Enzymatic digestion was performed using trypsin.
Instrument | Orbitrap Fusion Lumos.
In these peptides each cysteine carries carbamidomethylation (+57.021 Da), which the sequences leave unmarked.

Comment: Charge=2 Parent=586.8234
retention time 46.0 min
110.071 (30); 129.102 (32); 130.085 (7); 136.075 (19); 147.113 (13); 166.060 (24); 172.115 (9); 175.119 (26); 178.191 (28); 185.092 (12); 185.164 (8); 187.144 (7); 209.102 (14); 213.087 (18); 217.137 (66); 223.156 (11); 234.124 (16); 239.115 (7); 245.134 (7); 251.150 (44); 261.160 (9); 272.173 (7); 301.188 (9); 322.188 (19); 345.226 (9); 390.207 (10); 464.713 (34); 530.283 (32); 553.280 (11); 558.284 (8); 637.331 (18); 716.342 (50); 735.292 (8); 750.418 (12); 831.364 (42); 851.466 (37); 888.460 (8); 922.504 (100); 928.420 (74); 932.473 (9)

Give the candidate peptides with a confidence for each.
  IHATLLEYGR, 0.99

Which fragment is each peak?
{"y1": 175.119, "y5": 637.331, "y6": 750.418, "y7": 851.466, "y8": 922.504, "y9^2": 530.283, "b2": 251.150, "b3": 322.188, "a2": 223.156, "H immonium": 110.071, "Y immonium": 136.075}

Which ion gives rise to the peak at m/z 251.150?
The signal at m/z 251.150 corresponds to b2, namely the first 2 residues (IH), charge 1+.

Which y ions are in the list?
y1, y5, y6, y7, y8 and y9.